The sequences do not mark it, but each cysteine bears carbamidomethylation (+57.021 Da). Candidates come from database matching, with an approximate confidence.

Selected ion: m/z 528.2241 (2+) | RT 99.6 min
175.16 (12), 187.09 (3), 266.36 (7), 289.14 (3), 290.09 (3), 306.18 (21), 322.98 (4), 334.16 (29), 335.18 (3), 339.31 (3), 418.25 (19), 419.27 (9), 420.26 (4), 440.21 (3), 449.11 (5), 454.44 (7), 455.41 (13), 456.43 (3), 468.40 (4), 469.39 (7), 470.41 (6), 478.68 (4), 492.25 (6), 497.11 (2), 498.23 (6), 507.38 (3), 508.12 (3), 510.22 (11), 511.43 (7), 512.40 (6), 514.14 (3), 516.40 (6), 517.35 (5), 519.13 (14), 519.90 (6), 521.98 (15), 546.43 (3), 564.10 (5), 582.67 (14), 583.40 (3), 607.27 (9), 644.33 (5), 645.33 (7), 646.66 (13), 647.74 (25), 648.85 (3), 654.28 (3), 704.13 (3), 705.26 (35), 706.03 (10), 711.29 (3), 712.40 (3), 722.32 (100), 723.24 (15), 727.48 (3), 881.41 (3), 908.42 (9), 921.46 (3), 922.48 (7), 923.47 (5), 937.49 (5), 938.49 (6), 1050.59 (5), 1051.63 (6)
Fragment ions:
mz,ion
175.16,y1 +R
492.25,y3 +WM
607.27,y4 +D
722.32,y5 +D
908.42,y6 +W
334.16,b2 +FW
449.11,b3 +D
881.41,b6 +DWM
289.14,y2-NH3
705.26,y5-NH3
306.18,y2 or a2
519.13,precursor-H2O(2+)
723.24,y5 13C
Putative IDs:
1. FWDDWMR, probability 99%
Theoretical neutral mass: 1054.4331 Da
Precursor mass error: +0.5 ppm
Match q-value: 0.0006
Source protein: Alpha-1,3-mannosyl-glycoprotein 2-beta-N-acetylglucosaminyltransferase (MGAT1, P26572)
Protein positions: 287-293
Precursor neutral mass: 1054.434 Da
Cleavage: one end was not made by the enzyme
Residues the ladder does not order: W5-M6

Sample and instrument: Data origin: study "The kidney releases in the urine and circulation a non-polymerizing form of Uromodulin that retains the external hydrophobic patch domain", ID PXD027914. Species sampled: Homo sapiens. Recorded for this sample: method: Orbitrap Fusion Lumos, trypsin digest, CID. Cleaved with trypsin. Fragmentation used: CID. Expect fragment mass errors of up to 0.5 m/z.